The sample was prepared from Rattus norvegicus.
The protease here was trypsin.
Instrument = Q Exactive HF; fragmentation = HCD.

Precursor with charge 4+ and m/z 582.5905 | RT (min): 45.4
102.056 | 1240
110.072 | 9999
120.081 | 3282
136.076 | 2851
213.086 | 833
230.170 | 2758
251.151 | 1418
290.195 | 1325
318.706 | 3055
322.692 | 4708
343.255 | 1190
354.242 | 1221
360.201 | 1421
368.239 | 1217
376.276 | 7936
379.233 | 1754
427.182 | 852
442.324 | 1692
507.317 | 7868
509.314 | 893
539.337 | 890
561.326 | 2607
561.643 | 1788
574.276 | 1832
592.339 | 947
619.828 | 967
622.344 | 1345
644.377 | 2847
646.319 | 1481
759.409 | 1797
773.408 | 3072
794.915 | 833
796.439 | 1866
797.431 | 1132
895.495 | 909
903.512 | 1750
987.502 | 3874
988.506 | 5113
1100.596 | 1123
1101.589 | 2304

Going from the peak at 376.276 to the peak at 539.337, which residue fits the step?
It works out to 163.061, which fits tyrosine (Y) (residue mass 163.063).

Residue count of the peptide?
Peptide length = 16 residues.

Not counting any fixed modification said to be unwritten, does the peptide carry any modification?
Yes, modified as follows: a TMT 6/10/11-plex tag on the N-terminus and a TMT 6/10/11-plex tag on K16.

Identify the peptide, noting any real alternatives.
[TMT6plex]-VIHGVINSFVHVEQYK[TMT6plex], probability 0.98

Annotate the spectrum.
- 376.276: y1
- 539.337: y2
- 796.439: y4
- 442.324: b2
- 290.195: b3^2
- 318.706: b4^2
- 368.239: b5^2
- 102.056: E immonium
- 110.072: H immonium
- 120.081: F immonium
- 136.076: Y immonium
- 230.170: whole tag
Probable second peptide in the scan: [TMT6plex]-ISMPDVDLHMK[TMT6plex]/3 at m/z 581.99, with y2 507.317, b3 561.326, y3 644.377, b5 773.408, b7 987.502